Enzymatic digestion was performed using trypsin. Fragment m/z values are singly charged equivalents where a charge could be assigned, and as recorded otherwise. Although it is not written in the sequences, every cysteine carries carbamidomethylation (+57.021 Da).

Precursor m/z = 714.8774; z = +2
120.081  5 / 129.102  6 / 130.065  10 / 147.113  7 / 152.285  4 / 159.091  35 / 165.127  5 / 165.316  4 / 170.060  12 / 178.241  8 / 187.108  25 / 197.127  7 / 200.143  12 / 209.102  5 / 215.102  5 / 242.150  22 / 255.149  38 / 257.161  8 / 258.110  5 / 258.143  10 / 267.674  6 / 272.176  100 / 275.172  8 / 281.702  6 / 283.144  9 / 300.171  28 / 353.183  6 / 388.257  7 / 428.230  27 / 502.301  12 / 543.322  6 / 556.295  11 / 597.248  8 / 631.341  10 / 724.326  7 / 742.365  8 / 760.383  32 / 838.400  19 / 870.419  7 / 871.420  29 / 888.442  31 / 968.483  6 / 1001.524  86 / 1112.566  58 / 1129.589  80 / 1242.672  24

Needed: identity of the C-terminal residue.
Residue: lysine (K).

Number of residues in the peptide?
Number of residues: 11.

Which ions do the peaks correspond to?
272.176 is a2, 1001.524 is y8, 1129.589 is y9, 1112.566 is y9-NH3, 159.091 is immonium W, 760.383 is y6, 888.442 is y7, 871.420 is y7-NH3, 300.171 is b2, 428.230 is b3, 1242.672 is y10, 242.150 is int(LQ), 502.301 is y4, 556.295 is y9-H2O++, 631.341 is y5, 258.143 is y2-NH3, 275.172 is y2, 257.161 is y2-H2O, 742.365 is y6-H2O, 147.113 is y1, 388.257 is y3, 129.102 is y1-H2O, 258.110 is int(QE)

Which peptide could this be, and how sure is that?
WLQLQEENLQK
P(correct): 99%

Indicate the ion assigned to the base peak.
That's a2 at m/z 272.176, in other words the first 2 residues (WL), charge 1+, minus CO.